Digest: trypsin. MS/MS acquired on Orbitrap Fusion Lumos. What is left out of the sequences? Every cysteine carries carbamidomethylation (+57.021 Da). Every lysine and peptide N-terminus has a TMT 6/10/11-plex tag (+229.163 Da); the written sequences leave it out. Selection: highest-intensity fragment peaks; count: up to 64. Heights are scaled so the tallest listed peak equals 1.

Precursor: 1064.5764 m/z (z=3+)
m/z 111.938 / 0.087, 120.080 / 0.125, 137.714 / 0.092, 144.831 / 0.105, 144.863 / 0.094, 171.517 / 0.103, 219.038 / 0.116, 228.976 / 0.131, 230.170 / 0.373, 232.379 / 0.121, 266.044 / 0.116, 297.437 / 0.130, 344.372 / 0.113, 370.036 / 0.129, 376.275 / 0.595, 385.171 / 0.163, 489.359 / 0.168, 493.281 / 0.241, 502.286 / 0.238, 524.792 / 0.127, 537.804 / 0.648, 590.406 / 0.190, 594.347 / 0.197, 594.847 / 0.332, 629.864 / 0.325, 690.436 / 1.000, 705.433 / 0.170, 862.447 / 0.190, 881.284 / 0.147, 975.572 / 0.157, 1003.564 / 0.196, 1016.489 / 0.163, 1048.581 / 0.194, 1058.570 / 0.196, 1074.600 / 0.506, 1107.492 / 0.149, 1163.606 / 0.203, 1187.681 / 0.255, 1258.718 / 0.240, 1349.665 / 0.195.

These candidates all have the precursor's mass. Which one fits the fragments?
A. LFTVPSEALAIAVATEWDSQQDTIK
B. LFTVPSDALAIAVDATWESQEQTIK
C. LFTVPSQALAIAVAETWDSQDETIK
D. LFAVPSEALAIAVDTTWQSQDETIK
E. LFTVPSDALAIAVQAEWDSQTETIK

Choice A (LFTVPSEALAIAVATEWDSQQDTIK). The matched b and y ions number 12 for A, 5 for B, 4 for C, 3 for D and 4 for E.

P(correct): 99%
Ions assigned:
| m/z | ion |
|---|---|
| 120.080 | imm(F) |
| 230.170 | whole tag |
| 376.275 | y1 |
| 385.171 | int. PSEA |
| 489.359 | y2 |
| 524.792 | y7^2 |
| 590.406 | y3 |
| 690.436 | b4 |
| 705.433 | y4 |
| 975.572 | a7 |
| 1003.564 | b7 |
| 1048.581 | y7 |
| 1058.570 | prec-H2O^3 |
| 1074.600 | b8 |
| 1163.606 | y8 |
| 1187.681 | b9 |
| 1258.718 | b10 |